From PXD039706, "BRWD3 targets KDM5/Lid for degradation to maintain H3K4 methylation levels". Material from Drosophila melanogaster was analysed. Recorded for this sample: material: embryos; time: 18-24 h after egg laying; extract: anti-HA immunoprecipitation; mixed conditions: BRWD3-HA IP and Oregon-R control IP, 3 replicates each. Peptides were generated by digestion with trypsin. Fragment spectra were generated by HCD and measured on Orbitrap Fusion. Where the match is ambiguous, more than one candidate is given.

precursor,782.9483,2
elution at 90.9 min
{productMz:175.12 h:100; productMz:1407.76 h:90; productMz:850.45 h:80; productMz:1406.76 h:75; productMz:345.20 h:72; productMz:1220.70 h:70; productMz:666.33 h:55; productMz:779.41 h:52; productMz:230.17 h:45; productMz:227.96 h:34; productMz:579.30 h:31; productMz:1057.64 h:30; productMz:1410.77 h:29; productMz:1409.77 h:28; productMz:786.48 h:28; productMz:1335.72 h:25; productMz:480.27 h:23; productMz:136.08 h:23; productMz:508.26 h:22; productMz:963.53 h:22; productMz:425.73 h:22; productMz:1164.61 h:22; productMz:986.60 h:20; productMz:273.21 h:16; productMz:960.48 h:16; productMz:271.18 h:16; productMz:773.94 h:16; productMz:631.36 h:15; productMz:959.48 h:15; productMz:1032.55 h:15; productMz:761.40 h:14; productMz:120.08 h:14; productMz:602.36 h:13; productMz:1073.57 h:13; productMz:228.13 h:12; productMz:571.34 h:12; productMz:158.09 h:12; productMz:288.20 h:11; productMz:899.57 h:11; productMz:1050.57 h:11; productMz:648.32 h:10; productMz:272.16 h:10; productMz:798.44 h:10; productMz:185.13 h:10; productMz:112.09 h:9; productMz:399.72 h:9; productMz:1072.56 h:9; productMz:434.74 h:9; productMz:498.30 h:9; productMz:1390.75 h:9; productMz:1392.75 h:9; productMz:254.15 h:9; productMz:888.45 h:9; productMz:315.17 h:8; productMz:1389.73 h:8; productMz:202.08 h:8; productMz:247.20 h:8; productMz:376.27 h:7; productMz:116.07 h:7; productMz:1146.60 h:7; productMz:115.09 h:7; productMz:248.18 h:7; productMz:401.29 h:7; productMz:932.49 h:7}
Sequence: (+229.16)-DYASLALSNLLR
How sure: 99%
PTMs: a TMT 6/10/11-plex tag on the N-terminus
Calculated mass: 1563.8823 Da
Share of listed intensity explained: 64%
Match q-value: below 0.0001
Protein: Probable arginine--tRNA ligase, cytoplasmic (ArgRS, Q9VXN4)
Species: Drosophila melanogaster
Order not fixed by the main ion series: none
Identified fragments:
112.09 immonium R-NH3
136.08 immonium Y
158.09 y1-NH3
175.12 y1
185.13 LA internal
202.08 SN internal
228.13 NL internal
230.17 intact tag
254.15 ASL-H2O internal
271.18 y2-NH3
272.16 ASL internal
288.20 y2
315.17 LSN internal
345.20 b1
401.29 y3
480.27 a2
498.30 y4-NH3
508.26 b2
579.30 b3
602.36 y5
648.32 b4-H2O
666.33 b4
761.40 b5-H2O
773.94 precursor-H2O²⁺
779.41 b5
786.48 y7
850.45 b6
899.57 y8
963.53 b7
986.60 y9
1032.55 b8-H2O
1050.57 b8
1057.64 y10
1146.60 b9-H2O
1164.61 b9
1220.70 y11